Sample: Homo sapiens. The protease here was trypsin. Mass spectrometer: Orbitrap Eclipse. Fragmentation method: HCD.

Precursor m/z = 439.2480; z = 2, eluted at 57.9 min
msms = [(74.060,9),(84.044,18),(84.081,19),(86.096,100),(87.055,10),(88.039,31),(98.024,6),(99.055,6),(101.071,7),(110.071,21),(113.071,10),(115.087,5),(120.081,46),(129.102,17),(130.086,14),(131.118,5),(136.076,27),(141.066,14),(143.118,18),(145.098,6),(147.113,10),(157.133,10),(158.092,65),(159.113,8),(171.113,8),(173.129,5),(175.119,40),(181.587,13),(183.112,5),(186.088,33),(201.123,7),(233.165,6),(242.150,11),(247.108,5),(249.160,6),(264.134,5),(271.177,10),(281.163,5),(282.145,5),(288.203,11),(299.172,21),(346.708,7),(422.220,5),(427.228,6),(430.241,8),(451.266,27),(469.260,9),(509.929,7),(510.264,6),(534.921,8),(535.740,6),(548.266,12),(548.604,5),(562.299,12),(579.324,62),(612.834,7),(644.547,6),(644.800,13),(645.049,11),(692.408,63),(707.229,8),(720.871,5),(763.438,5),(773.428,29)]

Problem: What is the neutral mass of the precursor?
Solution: Computed: 876.481 Da. Method: (m/z − 1.00728) × 2.

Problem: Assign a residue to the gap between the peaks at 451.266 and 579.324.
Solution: Observed difference: 128.058. Matching residue: glutamine (Q). Residue mass: 128.059.

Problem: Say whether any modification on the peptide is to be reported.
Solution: Negative.

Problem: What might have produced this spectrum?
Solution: NALQYLR (prob. 99%)

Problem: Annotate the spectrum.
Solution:
175.12 → y1
288.20 → y2
451.27 → y3
579.32 → y4
692.41 → y5
346.71 → y5 2+
186.09 → b2
299.17 → b3
427.23 → b4
562.30 → y4-NH3
281.16 → b3-H2O
282.15 → b3-NH3
87.06 → a1
158.09 → a2
271.18 → a3
430.24 → parent-H2O 2+
242.15 → LQ internal
84.04 → immonium Q-NH3
86.10 → immonium L/I
101.07 → immonium Q
136.08 → immonium Y

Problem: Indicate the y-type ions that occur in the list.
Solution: y1, y2, y3, y4 and y5.

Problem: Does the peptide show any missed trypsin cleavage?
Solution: Zero.